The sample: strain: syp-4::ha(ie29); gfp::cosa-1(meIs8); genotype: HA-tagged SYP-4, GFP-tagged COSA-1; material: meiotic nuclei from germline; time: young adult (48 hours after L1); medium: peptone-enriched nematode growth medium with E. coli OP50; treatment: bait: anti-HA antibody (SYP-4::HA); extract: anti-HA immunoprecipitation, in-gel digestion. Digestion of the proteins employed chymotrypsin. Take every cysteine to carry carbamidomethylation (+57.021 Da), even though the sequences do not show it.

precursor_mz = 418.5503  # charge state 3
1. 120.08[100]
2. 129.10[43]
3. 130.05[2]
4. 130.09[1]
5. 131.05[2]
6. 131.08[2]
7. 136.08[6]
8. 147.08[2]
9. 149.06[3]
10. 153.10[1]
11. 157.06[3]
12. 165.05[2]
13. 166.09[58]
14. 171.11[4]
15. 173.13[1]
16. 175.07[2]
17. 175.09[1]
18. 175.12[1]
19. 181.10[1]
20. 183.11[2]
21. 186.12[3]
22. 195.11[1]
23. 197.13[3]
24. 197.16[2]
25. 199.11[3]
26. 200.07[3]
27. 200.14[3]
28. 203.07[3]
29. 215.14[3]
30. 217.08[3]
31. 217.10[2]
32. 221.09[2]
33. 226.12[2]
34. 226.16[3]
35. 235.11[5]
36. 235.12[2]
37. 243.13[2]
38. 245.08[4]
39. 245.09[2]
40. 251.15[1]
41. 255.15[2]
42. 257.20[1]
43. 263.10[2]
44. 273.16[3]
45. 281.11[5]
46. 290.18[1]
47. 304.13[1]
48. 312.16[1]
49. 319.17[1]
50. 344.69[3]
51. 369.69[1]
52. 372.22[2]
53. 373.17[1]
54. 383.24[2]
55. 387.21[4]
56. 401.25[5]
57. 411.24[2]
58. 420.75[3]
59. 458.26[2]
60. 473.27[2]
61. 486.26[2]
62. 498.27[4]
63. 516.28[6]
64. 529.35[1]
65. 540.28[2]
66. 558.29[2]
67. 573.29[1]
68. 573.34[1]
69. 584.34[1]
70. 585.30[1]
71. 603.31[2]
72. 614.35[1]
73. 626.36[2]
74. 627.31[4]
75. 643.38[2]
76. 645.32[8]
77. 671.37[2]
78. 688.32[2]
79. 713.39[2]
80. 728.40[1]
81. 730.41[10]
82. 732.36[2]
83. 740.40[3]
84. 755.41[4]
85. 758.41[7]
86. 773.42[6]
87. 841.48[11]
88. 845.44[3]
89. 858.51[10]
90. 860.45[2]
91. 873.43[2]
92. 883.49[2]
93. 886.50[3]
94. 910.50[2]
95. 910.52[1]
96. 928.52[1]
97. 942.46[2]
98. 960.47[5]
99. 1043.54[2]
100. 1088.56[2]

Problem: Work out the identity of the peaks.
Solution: 120.08 is Imm-F; 166.09 is y1; 858.51 is a8; 773.42 is b7; 281.11 is y2; 401.25 is b4; 245.08 is internal-DE; 387.21 is b7++; 755.41 is b7-H2O; 203.07 is internal-SD; 186.12 is internal-GK; 217.08 is internal-DE-CO; 273.16 is b3; 199.11 is b2-NH3; 215.14 is internal-EI-CO; 886.50 is b8; 263.10 is y2-H2O; 383.24 is b4-H2O; 372.22 is internal-KKD; 175.07 is internal-SD-CO; 626.36 is b6-H2O; 486.26 is internal-KDEI; 243.13 is internal-EI; 1088.56 is b10; 255.15 is b3-H2O; 529.35 is b5; 257.20 is internal-KK; 373.17 is internal-KDE

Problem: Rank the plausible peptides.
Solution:
- KSGKKDEISDF: 99%

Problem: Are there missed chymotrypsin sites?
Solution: Zero.

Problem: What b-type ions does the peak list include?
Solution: b3, b4, b5, b7, b8 and b10.